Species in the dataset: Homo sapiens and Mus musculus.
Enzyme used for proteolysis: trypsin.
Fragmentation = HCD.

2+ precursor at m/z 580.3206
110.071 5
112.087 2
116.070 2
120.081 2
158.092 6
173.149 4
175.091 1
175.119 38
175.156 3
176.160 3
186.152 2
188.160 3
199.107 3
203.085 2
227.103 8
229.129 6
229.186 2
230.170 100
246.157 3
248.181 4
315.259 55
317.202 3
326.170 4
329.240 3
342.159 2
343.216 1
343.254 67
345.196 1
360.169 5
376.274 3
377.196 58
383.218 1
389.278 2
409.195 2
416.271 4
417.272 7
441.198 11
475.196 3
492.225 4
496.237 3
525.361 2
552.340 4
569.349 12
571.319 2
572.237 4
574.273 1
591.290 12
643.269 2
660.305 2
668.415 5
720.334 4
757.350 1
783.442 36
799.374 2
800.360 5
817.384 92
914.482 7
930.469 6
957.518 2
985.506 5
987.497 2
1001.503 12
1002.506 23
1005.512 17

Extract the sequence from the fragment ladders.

Precursor at m/z 580.3206 and 2+, hence neutral mass 1158.627 Da.

y ions, from the C-terminus, starting at water plus a proton (19.018):
y1 175.119: +156.101 = R
y2 246.157: +71.038 = A
y3 377.196: +131.039 = M
y4 492.225: +115.029 = D
y5 591.290: +99.065 = V
y6 720.334: +129.044 = E
y7 817.384: +97.050 = P
Gap from the last y ion to MH+: 342.25 = L/I with the terminal +229.16

b series, read from the N-terminus, starting from a proton (1.007):
b1 343.254: +342.247 = L/I with the terminal +229.16
b3 569.349: +226.095 = perhaps E + P (order unknown)
b4 668.415: +99.066 = V
b5 783.442: +115.027 = D
b6 914.482: +131.040 = M
End of the b ladder to MH+ - H2O: 227.14 = perhaps A + R, or L/I + N, or Q + V (order unknown)

The peptide [TMT6plex]-IPEVDMAR is the match, with a theoretical mass of 1158.627 Da. Note that the steps do not separate L from I.

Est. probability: 99%
Labelled peaks: immonium R-NH3 (112.087), y1-NH3 (158.092), MA-CO internal (175.091), y1 (175.119), PE-CO internal (199.107), MA internal (203.085), PE internal (227.103), y2-NH3 (229.129), whole tag (230.170), y2 (246.157), a1 (315.259), PEV internal (326.170), b1 (343.254), y3-NH3 (360.169), y3 (377.196), y7^2+ (409.195), PEVD internal (441.198), y4-NH3 (475.196), y4 (492.225), b3 (569.349), prec-H2O^2+ (571.319), PEVDM internal (572.237), y5 (591.290), b4 (668.415), y6 (720.334), b5 (783.442), y7-H2O (799.374), y7-NH3 (800.360), y7 (817.384), b6 (914.482)